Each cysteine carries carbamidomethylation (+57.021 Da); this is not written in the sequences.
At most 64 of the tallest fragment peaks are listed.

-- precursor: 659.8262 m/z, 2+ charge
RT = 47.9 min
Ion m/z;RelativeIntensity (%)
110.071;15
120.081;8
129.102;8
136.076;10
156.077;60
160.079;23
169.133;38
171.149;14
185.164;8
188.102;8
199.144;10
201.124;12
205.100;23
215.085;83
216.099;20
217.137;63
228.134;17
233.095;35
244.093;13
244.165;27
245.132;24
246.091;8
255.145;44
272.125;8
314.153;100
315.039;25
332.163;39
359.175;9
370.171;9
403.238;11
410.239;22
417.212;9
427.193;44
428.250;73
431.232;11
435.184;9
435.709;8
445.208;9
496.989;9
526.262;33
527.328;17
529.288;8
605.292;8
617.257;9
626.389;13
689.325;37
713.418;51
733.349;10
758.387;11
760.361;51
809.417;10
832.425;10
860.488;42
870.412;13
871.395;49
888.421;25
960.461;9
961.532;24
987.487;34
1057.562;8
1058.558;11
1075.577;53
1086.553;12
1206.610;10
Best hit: MTVVQAYVGDVH (near certain, 99%)
Mods: none
Molecular formula: C58H91N15O18S
Monoisotopic mass: 1317.6387 Da
Error: -0.7 ppm
Bonds covered: 10 of 11
Source protein: Plasma membrane calcium-transporting ATPase 2 (ATP2B2, Q01814)
Protein positions: 509-520
Taxon: Homo sapiens
Order not fixed by the main ion series: M1-T2
Fragment matches:
ion	m/z
y1	156.077
y2	255.145
y3	370.171
y4	427.193
y5	526.262
y6	689.325
y7	760.361
y8	888.421
y9	987.487
y10	1086.553
b2	233.095
b3	332.163
b4	431.232
y8-H2O	870.412
y8-NH3	871.395
y8-H2O(2+)	435.709
b2-H2O	215.085
b3-H2O	314.153
a2	205.100
a4	403.238
int. VV-CO	171.149
int. VV	199.144
int. TV	201.124
int. VQ	228.134
int. VGD	272.125
int. TVVQ	428.250
int. YVGD	435.184
imm. H	110.071
imm. Y	136.076

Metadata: The sample under study is from Homo sapiens. Dissociation method: HCD.